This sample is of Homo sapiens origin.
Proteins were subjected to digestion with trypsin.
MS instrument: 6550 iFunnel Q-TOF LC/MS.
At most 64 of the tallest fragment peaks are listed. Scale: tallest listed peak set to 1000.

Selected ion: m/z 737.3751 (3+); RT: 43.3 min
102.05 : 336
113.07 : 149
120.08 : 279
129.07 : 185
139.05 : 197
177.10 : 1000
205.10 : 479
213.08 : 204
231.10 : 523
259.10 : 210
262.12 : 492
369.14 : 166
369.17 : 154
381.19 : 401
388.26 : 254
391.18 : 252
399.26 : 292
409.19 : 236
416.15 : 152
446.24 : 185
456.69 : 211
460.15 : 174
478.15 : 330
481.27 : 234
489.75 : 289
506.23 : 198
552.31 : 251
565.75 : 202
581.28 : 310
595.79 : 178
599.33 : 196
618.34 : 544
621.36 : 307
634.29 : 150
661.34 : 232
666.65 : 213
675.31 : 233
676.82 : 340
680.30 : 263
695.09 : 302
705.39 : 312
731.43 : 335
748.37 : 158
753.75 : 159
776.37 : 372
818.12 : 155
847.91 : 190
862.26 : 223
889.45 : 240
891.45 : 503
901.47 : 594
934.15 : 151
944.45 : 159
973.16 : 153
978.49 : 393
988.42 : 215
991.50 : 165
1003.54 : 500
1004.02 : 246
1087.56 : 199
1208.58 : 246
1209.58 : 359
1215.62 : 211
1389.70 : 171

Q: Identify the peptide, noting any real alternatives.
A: GFGFPQAALITESC(+57.02)ITEVAAK (prob. 99%)

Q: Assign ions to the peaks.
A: imm(E) (102.05), imm(F) (120.08), a2 (177.10), b2 (205.10), internal-TE (231.10), b3 (262.12), a4 (381.19), y4 (388.26), b4-H2O (391.18), internal-ALIT (399.26), b4 (409.19), y8^2 (446.24), y9^2 (489.75), b5 (506.23), y11-H2O^2 (595.79), y6 (618.34), b6 (634.29), y12^2 (661.34), y7 (731.43), a8 (748.37), b8 (776.37), b9 (889.45), y8 (891.45), y17^2 (901.47), y9 (978.49), y19^2 (1003.54), y11 (1208.58), y11 M+1 (1209.58), b12-NH3 (1215.62)